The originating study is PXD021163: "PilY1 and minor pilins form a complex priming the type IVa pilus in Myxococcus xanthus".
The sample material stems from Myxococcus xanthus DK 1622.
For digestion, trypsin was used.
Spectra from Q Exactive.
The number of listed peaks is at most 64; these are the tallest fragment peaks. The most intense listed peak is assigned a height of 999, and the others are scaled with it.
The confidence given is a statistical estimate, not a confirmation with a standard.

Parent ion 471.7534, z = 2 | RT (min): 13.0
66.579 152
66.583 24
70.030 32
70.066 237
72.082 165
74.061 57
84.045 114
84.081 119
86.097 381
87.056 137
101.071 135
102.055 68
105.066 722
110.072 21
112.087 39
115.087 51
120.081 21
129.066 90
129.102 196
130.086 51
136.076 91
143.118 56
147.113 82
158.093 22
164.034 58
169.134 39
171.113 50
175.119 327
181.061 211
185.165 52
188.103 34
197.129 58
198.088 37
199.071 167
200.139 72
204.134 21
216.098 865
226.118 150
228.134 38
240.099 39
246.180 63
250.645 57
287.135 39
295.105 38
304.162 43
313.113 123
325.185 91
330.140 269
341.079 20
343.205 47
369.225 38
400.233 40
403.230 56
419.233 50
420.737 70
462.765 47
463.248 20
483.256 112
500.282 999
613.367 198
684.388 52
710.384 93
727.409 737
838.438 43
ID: SQNLPVER
Certainty: 0.99
Elemental formula: C39H67N13O14 | Error: -0.8 ppm | Bonds covered: 6 of 7 | Protein: Hydrolase (MXAN_1138, Q1DD75) | Taxon: Myxococcus xanthus | Neutral mass: 941.492 Da | Order not shown by the fragments: S1-Q2
Matched peaks: y1 at 175.119, y2 at 304.162, y3 at 403.230, y4 at 500.282, y4²⁺ at 250.645, y5 at 613.367, y6 at 727.409, b2 at 216.098, b3 at 330.140, y1-NH3 at 158.093, y2-NH3 at 287.135, y4-NH3 at 483.256, y6-NH3 at 710.384, y7-NH3 at 838.438, y7-H2O²⁺ at 419.233, b2-H2O at 198.088, b2-NH3 at 199.071, b3-NH3 at 313.113, a2 at 188.103, internal-PV-CO at 169.134, internal-PV at 197.129, internal-NL-CO at 200.139, internal-NL at 228.134, internal-NLP at 325.185, imm. P at 70.066, imm. V at 72.082, imm. E-H2O at 84.045, imm. L/I at 86.097, imm. N at 87.056, imm. Q at 101.071, imm. E at 102.055, imm. R-NH3 at 112.087